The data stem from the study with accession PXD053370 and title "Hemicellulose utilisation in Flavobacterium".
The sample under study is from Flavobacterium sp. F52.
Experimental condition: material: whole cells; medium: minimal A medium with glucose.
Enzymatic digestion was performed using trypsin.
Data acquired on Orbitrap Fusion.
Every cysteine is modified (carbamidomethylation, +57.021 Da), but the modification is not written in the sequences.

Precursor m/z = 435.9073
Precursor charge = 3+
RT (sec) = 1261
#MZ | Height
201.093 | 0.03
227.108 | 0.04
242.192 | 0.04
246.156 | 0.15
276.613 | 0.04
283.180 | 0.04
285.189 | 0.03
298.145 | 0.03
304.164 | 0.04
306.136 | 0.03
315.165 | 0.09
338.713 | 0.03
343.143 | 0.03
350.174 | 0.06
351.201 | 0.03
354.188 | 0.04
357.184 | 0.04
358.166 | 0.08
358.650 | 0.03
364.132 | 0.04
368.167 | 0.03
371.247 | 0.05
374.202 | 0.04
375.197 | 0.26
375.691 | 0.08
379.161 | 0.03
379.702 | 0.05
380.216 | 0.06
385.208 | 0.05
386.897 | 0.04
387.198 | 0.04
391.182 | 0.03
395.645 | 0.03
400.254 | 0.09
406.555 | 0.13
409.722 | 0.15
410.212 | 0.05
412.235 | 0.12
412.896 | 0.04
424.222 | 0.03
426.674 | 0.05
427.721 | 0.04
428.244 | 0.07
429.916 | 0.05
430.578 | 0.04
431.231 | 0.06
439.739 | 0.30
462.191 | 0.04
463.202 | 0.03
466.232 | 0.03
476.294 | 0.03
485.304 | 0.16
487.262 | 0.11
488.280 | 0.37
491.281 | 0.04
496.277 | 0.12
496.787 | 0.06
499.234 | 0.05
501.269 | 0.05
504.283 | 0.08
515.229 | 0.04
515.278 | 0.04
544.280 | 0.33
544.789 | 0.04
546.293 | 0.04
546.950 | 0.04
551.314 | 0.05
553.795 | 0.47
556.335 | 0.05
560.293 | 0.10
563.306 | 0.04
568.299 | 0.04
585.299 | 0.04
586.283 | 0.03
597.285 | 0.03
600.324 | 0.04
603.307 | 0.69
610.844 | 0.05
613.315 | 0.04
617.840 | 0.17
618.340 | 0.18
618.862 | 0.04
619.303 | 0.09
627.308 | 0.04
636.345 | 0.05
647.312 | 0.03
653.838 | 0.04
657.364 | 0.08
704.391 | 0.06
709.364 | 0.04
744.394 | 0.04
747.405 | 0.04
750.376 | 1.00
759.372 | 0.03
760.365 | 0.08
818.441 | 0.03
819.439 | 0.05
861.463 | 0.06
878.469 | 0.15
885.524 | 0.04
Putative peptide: AKDIKFDIEAR
Match probability: 0.99
PTMs: none
Elemental formula: C58H96N16O18
Precursor error: -6.7 ppm
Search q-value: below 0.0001
Measured neutral mass: 1304.700 Da
Labelled peaks:
750.376,y_6
603.307,y_5
553.795,y_9++
488.280,y_4
439.739,y_7++
375.197,y_3
618.340,y_10++ iso1
617.840,y_10++
485.304,int KDIK
246.156,y_2
409.722,b_7++
878.469,y_7
496.277,y_8++
315.165,b_3
400.254,a_4
358.166,y_3-NH3
375.691,y_6++
428.244,b_4
357.184,y_3-H2O
544.789,y_9-H2O++
585.299,y_5-H2O
586.283,y_5-NH3
818.441,b_7